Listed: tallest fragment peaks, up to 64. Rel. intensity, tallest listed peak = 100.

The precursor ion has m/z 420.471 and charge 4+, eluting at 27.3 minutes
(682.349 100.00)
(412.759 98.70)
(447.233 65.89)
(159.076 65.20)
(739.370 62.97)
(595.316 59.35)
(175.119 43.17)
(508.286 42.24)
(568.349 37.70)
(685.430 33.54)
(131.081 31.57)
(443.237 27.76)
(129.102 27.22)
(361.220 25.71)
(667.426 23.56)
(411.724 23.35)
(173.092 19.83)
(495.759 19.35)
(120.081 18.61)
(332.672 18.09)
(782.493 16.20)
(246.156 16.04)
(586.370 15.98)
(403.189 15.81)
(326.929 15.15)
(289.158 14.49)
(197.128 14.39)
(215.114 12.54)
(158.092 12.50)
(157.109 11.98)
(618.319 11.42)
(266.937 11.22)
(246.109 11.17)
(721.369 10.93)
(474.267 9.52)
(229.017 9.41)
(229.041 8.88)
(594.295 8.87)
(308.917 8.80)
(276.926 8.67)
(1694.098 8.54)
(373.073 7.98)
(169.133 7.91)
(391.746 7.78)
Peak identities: 157.109: y1-H2O, 158.092: y1-NH3, 175.119: y1, 246.156: y2, 447.233: b8++, 474.267: y4, 495.759: b9++, 594.295: b12-H2O++, 618.319: y6
Peptide call: RPPRPSSDPAGSLDAR - fairly high
Modified residues: none; Molecular formula: C69H115N25O24; Intensity explained: 18%; Bond coverage: 6 of 15; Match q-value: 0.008; Taxon: Homo sapiens
Likely co-fragmented peptide: TGSSFSVR, 2+, precursor 420.71. Ions: 159.076: b2, 246.109: b3, 361.220: y3, 508.286: y4, 595.316: y5, 682.349: y6, 739.370: y7

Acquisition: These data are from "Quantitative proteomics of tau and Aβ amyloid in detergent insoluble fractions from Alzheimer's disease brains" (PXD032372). The material is from Homo sapiens. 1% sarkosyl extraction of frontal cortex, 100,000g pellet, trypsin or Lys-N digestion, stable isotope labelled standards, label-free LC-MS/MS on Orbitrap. Experimental condition: material: frontal cortex; clinical group: Alzheimer's disease. Protease for the digest: trypsin. The mass spectrometer used was Orbitrap Eclipse, with HCD as the fragmentation method.